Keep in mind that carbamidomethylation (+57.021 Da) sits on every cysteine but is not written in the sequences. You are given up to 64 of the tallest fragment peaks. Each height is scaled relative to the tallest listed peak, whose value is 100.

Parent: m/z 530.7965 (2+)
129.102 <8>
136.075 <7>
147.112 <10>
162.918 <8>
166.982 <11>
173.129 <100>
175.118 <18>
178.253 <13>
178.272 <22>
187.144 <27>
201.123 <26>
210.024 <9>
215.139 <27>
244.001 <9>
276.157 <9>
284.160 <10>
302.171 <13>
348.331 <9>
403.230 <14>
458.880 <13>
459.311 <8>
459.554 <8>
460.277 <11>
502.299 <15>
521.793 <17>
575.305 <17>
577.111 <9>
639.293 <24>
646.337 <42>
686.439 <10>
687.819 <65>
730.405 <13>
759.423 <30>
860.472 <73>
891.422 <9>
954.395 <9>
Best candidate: SLTLADALEK, very strong
Molecular formula: C46H81N11O17
Monoisotopic mass: 1059.5812 Da
Mass error: -2.6 ppm
Cleavages seen: 7 of 9
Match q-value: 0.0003
Taxon: Mus musculus
Order not shown by the fragments: S1-L2, A7-L8
Ions assigned: 147.112 y1, 276.157 y2, 460.277 y4, 575.305 y5, 646.337 y6, 759.423 y7, 860.472 y8, 201.123 b2, 302.171 b3, 129.102 y1-H2O, 284.160 b3-H2O, 173.129 a2, 521.793 prec-H2O²⁺, 187.144 internal LT-CO, 215.139 internal LT

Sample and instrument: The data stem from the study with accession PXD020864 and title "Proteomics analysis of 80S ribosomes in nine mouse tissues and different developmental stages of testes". The sample comes from Mus musculus. Recorded for this sample: material: testis; time: 4 weeks postnatal; extract: 80S ribosome (monosome) proteins. The proteins were cleaved with trypsin. Instrument used: Orbitrap Fusion Lumos. Fragmentation used: HCD.